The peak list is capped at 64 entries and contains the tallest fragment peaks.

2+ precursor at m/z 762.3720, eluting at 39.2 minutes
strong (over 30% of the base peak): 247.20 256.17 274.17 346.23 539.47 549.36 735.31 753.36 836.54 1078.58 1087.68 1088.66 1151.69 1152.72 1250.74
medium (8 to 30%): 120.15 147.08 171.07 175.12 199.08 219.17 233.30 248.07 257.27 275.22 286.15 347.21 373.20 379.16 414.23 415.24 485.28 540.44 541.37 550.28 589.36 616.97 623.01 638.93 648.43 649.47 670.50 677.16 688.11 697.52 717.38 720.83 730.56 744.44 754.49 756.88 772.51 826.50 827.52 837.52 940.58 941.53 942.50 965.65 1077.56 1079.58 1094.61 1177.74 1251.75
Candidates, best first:
1. SSVVGEETSVGIM[Oxidation]GR, near certain
Elemental formula: C61H106N18O25S; Theoretical neutral mass: 1522.7297 Da; Bonds covered: 9 of 14; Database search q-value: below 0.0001; Organism: Toxoplasma gondii; Measured neutral mass: 1522.729 Da; Order not fixed by the main ion series: S1-V3, G11-I12, M13-R15
Fragment ions: {"y11": 1151.69, "b3-H2O": 256.17, "y8": 836.54, "y5": 549.36, "b3": 274.17, "y11 13C": 1152.72, "y7": 735.31, "y12": 1250.74, "p-H2O++": 753.36, "y9": 965.65, "y10": 1094.61, "y5 13C": 550.28, "b4": 373.20, "y6": 648.43, "b2 or y1": 175.12, "y10-NH3": 1077.56, "y12 13C": 1251.75, "y8 13C": 837.52, "y7-H2O": 717.38, "a2": 147.08, "b7-H2O": 670.50, "y3": 379.16}

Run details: The sample was obtained from Toxoplasma gondii. The digest was prepared with trypsin. Data were collected on Orbitrap Eclipse. MS2 resolution: low (0.5 m/z tolerance).